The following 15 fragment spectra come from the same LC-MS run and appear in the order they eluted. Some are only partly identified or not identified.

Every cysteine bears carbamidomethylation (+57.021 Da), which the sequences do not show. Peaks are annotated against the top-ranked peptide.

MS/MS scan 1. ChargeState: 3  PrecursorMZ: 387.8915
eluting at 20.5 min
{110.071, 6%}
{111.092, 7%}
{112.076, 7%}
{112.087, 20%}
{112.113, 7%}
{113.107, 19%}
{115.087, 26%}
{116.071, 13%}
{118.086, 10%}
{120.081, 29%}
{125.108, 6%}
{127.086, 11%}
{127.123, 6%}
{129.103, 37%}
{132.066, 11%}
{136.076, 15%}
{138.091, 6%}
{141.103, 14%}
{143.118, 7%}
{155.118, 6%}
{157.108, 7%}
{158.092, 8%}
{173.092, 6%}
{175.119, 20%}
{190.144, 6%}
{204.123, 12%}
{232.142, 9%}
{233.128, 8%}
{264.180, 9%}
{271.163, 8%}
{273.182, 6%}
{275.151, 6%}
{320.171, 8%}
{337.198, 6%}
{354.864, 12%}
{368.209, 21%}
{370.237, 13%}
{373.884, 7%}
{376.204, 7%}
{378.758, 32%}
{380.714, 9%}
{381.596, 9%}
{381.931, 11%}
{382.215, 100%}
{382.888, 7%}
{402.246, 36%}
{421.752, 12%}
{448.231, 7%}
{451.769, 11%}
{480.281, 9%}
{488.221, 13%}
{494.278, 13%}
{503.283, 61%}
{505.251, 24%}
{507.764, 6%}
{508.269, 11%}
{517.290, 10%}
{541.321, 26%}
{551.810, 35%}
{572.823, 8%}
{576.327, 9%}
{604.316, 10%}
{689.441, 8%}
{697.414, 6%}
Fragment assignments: 175.119 y(1) +R, 232.142 y(2) +G, 402.246 y(4) +GI, 421.752 y(8)++, 503.283 y(9)++ +Y, 320.171 b(2) +RY, 448.231 b(3) +Q, 505.251 b(4) +G, 604.316 b(5) +V, 380.714 b(6)++ +R, 494.278 b(9)++ +GIG, 157.108 y(1)-H2O, 158.092 y(1)-NH3, 541.321 y(5)-NH3, 271.163 y(5)-NH3++, 697.414 y(7)-NH3, 488.221 b(4)-NH3, 576.327 a(5), 382.215 precursor-NH3+++, 112.087 Imm-R-NH3, 136.076 Imm-Y
Candidates:
- RYQGVRGIGR	0.99

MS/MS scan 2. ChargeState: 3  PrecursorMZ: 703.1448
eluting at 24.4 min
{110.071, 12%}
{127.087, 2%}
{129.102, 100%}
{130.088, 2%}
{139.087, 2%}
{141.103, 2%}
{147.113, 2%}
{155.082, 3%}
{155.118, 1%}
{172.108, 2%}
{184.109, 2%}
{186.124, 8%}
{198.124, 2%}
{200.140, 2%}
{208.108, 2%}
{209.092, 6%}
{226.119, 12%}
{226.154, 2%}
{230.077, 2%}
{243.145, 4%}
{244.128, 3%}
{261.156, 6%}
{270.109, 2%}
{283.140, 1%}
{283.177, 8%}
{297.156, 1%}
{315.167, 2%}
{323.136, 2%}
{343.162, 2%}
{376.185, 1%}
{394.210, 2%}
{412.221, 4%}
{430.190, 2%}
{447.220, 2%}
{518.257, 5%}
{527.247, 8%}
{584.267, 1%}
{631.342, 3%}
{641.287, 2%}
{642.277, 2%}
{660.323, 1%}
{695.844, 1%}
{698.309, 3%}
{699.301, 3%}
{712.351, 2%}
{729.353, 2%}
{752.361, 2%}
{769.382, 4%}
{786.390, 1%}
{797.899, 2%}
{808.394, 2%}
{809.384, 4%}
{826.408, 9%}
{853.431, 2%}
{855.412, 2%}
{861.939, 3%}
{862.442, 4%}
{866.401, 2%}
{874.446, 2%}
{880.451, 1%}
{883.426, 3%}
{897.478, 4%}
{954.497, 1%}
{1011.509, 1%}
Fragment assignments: nothing assigned
Candidates: not identified

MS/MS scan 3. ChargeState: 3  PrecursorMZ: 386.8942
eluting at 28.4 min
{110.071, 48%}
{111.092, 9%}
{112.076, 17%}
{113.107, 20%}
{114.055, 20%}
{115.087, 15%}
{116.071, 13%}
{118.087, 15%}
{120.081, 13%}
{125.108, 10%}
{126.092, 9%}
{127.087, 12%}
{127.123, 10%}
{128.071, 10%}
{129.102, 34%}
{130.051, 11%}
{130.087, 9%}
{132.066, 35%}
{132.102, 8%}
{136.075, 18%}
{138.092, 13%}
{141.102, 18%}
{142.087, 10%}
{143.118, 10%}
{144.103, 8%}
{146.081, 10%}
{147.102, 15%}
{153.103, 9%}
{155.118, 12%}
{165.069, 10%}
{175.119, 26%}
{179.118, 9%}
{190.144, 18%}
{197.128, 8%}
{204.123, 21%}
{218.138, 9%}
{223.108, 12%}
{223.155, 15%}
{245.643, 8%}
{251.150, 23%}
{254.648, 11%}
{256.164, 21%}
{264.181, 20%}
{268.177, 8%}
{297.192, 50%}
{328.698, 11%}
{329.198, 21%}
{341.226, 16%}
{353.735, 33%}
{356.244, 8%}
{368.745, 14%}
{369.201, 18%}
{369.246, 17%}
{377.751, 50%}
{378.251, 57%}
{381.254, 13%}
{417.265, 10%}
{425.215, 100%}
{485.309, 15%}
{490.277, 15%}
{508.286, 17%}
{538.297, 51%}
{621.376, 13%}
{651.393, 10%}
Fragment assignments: 175.119 y(1) +R, 425.215 y(3) +SY, 538.297 y(4) +I, 651.393 y(5) +I, 251.150 b(2) +HL, 508.286 b(4) +KE, 254.648 b(4)++, 621.376 b(5) +I, 490.277 b(4)-H2O, 245.643 b(4)-H2O++, 223.155 a(2), 110.071 Imm-H, 136.075 Imm-Y
Candidates:
- HLKEIISYR	0.90

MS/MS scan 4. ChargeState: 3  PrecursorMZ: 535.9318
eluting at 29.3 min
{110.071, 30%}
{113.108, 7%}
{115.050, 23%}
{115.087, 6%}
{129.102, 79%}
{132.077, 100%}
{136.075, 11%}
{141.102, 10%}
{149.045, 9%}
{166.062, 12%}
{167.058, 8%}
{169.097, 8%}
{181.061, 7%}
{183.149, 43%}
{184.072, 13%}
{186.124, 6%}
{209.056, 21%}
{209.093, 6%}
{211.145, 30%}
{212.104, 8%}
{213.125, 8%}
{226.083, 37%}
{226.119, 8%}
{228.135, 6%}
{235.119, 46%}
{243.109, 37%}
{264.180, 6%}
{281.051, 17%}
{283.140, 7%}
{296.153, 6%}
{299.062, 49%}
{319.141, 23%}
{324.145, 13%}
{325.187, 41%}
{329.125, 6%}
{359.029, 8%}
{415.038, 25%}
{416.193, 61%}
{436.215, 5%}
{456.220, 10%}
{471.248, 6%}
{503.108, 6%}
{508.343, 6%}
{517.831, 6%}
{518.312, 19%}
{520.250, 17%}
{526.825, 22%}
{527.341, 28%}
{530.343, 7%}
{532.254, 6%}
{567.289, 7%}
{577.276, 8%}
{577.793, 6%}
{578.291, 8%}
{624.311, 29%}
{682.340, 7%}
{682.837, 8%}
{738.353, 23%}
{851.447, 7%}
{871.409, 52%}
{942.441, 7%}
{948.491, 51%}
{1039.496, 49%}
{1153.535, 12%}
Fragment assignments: 319.141 y(2) +HY, 416.193 y(3) +P, 871.409 y(7), 436.215 y(7)++, 942.441 y(8) +A, 1039.496 y(9) +P, 520.250 y(9)++, 1153.535 y(10) +N, 577.276 y(10)++, 682.340 y(12)++ +PL, 243.109 b(2) +NQ, 567.289 b(5) +PLN, 226.083 b(2)-NH3, 283.140 internal NPA, 325.187 internal PLN, 456.220 internal PSRD, 624.311 internal PAPSRD, 110.071 Imm-H, 136.075 Imm-Y, 682.837 y(12)++ isotope
Candidates:
- NQPLNPAPSRDPHY	0.99

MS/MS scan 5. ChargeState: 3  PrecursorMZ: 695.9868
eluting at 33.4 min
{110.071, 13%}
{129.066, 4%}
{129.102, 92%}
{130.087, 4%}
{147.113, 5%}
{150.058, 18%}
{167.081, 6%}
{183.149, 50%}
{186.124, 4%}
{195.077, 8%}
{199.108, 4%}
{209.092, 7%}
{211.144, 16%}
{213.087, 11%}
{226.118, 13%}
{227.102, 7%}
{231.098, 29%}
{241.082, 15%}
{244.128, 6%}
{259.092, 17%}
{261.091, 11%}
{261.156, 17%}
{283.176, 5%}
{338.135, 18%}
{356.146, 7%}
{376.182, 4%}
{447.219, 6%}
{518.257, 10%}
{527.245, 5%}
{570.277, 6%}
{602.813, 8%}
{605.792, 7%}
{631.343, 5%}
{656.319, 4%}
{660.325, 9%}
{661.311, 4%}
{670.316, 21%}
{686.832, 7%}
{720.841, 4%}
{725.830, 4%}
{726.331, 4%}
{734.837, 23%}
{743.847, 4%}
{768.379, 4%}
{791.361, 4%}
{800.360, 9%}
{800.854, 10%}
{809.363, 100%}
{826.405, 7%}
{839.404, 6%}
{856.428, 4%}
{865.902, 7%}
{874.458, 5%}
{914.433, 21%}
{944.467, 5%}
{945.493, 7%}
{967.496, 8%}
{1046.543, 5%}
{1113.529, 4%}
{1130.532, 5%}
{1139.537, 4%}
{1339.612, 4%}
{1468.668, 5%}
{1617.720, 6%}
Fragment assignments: 150.058 y(1) +M, 1617.720 y(14), 809.363 y(14)++, 865.902 y(15)++ +L, 914.433 y(16)++ +P, 259.092 b(2) +EE, 356.146 b(3) +P, 261.091 y(2)-H2O, 800.360 y(14)-H2O++, 800.854 y(14)-NH3++, 241.082 b(2)-H2O, 338.135 b(3)-H2O, 231.098 a(2)
Candidates:
- EEPLPEEQRQAKGDAEEM	0.60
- anything else	0.40

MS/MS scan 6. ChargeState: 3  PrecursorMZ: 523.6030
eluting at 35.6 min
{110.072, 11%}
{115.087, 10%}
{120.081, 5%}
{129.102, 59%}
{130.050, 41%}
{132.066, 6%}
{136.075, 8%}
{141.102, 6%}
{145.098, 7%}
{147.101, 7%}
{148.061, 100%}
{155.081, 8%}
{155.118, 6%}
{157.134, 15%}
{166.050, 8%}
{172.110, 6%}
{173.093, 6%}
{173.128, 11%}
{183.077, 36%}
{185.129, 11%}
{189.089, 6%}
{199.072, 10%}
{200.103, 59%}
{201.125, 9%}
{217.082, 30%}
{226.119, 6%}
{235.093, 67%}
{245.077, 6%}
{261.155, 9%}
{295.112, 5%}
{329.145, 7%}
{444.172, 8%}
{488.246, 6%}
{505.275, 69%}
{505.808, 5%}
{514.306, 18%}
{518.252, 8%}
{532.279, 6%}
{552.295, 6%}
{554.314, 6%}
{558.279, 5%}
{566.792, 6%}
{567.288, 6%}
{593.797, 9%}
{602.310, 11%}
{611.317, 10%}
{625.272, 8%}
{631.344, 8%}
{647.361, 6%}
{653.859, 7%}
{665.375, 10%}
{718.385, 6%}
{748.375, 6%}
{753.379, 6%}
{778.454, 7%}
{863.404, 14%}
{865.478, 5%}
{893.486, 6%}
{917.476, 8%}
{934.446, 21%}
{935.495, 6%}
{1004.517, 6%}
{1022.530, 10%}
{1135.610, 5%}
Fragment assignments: nothing assigned
Candidates: no confident match

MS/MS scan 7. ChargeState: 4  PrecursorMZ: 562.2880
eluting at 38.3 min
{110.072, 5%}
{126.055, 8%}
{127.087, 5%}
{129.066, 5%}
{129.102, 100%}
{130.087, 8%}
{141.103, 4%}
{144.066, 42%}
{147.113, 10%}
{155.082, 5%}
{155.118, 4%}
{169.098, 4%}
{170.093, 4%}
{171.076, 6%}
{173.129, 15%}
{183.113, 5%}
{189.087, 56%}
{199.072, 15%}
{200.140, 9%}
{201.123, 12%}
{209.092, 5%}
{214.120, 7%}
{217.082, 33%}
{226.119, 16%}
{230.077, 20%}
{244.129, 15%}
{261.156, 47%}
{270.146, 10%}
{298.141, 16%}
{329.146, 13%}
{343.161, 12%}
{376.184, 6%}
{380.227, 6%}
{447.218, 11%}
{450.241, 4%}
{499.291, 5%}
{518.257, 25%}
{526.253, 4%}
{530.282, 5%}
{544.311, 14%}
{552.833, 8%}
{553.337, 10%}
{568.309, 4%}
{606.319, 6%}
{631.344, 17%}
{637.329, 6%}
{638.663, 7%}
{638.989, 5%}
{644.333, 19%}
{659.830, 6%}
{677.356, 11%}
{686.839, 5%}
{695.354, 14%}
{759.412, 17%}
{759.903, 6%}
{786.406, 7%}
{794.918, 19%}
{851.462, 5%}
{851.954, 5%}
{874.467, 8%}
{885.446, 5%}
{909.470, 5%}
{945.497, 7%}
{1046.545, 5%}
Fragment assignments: 147.113 y(1) +K, 261.156 y(2) +N, 376.184 y(3) +D, 447.218 y(4) +A, 518.257 y(5) +A, 631.344 y(6) +I, 380.227 y(7)++ +K, 874.467 y(8) +D, 945.497 y(9) +A, 1046.545 y(10) +T, 659.830 y(13)++ +NGT, 695.354 y(14)++ +A, 794.918 y(16)++ +AK, 530.282 y(16)+++, 851.462 y(17)++ +I, 606.319 y(18)+++ +D, 644.333 y(19)+++ +N, 677.356 y(20)+++ +V, 217.082 b(2) +DT, 686.839 b(14)++, 129.102 y(1)-H2O, 130.087 y(1)-NH3, 244.129 y(2)-NH3, 786.406 y(16)-NH3++, 199.072 b(2)-H2O, 298.141 b(3)-H2O, 189.087 a(2), 173.129 internal TV-CO, 183.113 internal TV-H2O, 200.140 internal AK, 201.123 internal TV, 214.120 internal VN, 230.077 internal ND, 329.146 internal VND, 343.161 internal NDI
Candidates:
- DTVNDIAKANGTTADKIAADNK	0.99

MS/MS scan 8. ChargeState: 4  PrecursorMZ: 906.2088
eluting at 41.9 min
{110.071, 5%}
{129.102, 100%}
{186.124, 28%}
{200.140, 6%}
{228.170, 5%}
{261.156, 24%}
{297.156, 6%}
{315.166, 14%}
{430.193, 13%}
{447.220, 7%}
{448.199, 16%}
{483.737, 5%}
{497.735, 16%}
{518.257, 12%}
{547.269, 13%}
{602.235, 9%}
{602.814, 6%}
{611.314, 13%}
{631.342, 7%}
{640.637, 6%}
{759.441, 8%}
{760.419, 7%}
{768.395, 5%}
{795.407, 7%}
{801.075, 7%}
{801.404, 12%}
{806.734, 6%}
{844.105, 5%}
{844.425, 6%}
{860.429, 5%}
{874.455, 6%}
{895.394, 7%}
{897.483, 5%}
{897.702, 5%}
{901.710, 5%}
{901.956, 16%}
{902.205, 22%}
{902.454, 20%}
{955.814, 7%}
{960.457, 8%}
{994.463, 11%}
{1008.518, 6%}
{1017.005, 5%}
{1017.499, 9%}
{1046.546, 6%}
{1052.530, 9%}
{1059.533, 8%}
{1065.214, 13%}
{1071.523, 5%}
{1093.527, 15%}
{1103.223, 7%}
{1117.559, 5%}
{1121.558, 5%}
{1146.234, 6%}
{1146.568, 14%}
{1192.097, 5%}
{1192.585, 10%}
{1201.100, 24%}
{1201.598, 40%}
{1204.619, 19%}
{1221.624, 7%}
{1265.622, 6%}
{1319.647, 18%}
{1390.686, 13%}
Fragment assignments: nothing assigned
Candidates: unassigned

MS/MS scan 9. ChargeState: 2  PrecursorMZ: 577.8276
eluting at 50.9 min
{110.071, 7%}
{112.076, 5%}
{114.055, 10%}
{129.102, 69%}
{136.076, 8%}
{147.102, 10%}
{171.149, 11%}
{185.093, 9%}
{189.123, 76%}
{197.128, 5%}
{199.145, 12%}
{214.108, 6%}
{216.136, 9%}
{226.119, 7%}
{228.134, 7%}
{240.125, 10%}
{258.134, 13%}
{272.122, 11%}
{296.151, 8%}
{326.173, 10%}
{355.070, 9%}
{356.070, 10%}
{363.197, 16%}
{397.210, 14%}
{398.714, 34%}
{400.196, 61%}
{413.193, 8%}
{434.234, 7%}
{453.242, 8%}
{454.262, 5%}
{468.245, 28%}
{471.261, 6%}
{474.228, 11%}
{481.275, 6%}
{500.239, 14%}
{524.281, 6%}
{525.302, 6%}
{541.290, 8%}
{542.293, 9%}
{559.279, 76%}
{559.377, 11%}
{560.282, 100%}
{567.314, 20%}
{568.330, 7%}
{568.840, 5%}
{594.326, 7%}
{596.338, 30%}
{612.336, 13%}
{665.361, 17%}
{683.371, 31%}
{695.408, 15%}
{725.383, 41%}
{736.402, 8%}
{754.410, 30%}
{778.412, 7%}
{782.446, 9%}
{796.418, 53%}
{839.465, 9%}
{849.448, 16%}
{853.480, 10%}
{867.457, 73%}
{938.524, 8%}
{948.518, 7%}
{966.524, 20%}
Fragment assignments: 189.123 y(2) +VA, 114.055 b(1) +[+42.0106]-A, 185.093 b(2) +A, 272.122 b(3) +S, 596.338 b(6) +KPV, 725.383 b(7) +E, 363.197 b(7)++, 796.418 b(8) +A, 398.714 b(8)++, 867.457 b(9) +A, 434.234 b(9)++, 966.524 b(10) +V, 778.412 b(8)-H2O, 849.448 b(9)-H2O, 948.518 b(10)-H2O, 839.465 a(9), 326.173 internal PVE, 397.210 internal PVEA, 468.245 internal PVEAA, 567.314 internal PVEAAV
Candidates:
- [+42.0106]-AASKPVEAAVVA	0.95

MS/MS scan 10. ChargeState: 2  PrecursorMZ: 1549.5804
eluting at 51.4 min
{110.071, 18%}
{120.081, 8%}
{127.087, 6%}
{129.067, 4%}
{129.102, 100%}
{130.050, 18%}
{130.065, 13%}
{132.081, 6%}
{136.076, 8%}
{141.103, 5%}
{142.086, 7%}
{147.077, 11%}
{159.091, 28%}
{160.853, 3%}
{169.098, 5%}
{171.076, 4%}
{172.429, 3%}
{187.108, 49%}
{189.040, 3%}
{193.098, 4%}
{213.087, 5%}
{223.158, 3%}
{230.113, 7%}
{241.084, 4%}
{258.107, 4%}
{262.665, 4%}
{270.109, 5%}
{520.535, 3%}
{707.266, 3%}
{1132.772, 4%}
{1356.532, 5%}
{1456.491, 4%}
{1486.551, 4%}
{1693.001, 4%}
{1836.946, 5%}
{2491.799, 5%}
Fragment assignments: nothing assigned
Candidates: no confident match

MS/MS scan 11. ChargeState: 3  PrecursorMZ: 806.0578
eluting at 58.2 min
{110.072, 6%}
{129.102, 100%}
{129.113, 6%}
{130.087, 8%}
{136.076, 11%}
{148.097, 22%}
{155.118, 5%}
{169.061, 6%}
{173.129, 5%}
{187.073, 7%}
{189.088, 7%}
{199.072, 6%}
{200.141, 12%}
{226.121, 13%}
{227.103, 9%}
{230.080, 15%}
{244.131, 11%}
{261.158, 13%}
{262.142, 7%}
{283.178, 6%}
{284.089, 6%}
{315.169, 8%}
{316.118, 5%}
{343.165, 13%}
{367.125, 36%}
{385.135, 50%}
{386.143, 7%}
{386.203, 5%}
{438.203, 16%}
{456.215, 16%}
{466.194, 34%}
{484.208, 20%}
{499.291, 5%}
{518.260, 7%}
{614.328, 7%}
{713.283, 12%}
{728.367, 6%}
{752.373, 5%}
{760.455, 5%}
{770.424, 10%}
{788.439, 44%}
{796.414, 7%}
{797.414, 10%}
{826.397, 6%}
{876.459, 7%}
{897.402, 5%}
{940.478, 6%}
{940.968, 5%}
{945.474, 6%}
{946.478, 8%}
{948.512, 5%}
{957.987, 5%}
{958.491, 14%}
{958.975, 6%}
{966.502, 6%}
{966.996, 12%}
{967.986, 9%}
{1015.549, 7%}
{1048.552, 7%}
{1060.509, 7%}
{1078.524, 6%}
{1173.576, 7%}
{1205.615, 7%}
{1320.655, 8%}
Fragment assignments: nothing assigned
Candidates: unassigned

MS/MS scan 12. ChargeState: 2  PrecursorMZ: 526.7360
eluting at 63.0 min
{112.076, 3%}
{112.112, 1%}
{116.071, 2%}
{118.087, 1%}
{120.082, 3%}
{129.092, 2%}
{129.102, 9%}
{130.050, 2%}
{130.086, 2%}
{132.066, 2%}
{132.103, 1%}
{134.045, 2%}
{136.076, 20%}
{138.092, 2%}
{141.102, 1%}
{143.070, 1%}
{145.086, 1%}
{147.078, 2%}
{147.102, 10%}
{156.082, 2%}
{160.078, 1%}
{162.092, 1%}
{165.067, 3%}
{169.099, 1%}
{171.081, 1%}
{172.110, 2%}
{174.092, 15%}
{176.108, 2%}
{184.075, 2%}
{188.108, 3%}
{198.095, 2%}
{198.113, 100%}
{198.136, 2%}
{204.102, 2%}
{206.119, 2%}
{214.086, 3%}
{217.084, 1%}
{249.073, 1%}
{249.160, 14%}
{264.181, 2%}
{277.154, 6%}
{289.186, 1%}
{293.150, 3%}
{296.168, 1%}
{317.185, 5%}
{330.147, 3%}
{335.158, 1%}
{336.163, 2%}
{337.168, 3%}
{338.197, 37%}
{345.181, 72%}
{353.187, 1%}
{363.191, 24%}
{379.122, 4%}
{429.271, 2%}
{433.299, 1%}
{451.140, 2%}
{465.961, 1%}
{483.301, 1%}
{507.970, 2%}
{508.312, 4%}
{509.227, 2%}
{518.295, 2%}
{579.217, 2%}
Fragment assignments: nothing assigned
Candidates: unassigned

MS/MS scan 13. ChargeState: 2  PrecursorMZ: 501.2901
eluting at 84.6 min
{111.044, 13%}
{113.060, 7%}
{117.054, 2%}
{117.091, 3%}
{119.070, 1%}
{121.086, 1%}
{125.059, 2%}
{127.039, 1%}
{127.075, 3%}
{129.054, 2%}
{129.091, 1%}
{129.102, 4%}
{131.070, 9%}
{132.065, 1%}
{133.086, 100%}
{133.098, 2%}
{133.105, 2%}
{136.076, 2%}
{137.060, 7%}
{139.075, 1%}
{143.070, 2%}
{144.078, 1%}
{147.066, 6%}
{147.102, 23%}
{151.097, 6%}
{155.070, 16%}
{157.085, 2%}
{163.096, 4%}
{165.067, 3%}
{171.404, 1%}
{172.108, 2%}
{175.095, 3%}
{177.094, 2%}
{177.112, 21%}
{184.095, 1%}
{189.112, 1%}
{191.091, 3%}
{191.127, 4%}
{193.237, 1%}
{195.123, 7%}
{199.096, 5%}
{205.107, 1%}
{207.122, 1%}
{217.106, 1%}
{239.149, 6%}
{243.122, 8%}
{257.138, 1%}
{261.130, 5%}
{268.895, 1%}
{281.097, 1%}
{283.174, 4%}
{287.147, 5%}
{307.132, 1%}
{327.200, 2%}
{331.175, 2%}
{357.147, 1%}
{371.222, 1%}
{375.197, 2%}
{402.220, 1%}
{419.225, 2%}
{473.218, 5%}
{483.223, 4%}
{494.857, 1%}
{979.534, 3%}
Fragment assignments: nothing assigned
Candidates: unidentified

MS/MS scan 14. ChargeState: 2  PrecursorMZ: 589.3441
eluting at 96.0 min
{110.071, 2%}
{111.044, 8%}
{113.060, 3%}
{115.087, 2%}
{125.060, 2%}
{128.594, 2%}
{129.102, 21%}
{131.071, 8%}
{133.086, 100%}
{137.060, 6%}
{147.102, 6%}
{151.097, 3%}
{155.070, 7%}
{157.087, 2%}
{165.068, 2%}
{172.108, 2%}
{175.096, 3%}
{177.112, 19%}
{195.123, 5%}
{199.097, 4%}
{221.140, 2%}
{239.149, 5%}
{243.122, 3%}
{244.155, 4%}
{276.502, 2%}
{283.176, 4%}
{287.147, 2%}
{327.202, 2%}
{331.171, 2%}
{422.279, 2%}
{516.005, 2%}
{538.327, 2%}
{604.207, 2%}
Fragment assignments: nothing assigned
Candidates: unknown

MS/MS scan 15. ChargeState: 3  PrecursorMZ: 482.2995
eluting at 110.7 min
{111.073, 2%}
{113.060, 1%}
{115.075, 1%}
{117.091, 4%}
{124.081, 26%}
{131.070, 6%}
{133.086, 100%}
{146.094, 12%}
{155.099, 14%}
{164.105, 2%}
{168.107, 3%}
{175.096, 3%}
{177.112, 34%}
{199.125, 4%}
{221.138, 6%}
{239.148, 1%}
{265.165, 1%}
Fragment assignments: nothing assigned
Candidates: not identified

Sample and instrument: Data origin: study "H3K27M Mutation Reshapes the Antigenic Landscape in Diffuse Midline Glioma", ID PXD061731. Species: Homo sapiens. The study asks how the H3K27M histone mutation shapes HLA class I peptide presentation in paediatric diffuse midline glioma. Patient-derived H3K27M-mutant cell lines and isogenic lines with the mutant allele knocked out were profiled by immunopeptidomics, basal and after IFN-gamma stimulation. This subset holds the untreated BT245 parental and knockout samples, each as two acetonitrile fraction pools. Sample conditions: strain: BT245; material: cells; genotype: H3K27M knockout (mutant H3F3A allele disrupted); health: diffuse midline glioma, H3K27-altered; treatment: untreated; medium: tumour stem medium; extract: HLA class I immunoprecipitation (W6/32). The peptides under study were measured in the absence of a protease digestion step. The peptide ions were fragmented by HCD; the mass spectrometer was Orbitrap Exploris 480.